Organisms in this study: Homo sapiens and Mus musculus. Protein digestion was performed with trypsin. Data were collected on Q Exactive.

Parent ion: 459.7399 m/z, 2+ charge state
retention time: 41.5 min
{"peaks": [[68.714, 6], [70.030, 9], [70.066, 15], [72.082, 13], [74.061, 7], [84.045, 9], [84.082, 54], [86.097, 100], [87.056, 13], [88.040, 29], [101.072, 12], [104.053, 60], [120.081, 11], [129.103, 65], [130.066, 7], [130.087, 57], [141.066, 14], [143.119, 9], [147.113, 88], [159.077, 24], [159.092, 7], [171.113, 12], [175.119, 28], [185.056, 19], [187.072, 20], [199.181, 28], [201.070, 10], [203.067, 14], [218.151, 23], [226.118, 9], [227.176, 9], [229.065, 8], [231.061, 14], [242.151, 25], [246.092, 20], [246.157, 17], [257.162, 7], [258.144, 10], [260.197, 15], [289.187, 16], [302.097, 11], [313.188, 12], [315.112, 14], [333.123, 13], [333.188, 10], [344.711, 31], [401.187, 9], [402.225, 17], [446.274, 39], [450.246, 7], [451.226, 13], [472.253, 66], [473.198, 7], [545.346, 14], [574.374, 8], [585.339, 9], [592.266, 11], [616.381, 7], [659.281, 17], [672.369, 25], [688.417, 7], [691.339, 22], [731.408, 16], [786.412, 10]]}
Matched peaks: 147.113 [y1], 260.197 [y2], 446.274 [y3], 574.374 [y4], 688.417 [y5], 344.711 [y5(2+)], 402.225 [y6(2+)], 231.061 [b2], 473.198 [b4], 659.281 [b5], 129.103 [y1-H2O], 130.087 [y1-NH3], 786.412 [y6-NH3], 88.040 [a1], 203.067 [a2], 451.226 [p-NH3(2+)], 84.082 [K-NH3 immonium], 86.097 [L/I immonium], 87.056 [N immonium], 159.092 [W immonium]
ID: DDNKWIK [0.99]
Modifications: none
Calculated monoisotopic mass: 917.4607 Da
Precursor mass error: +5.0 ppm
Intensity explained: 46%
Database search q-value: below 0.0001
Species: Homo sapiens
Observed mass: 917.465 Da
Looks chimeric with: MNSLPAER/2 at m/z 459.23, with 175.119 [y1], 246.092 [b2], 333.123 [b3], 472.253 [y4], 585.339 [y5], 672.369 [y6]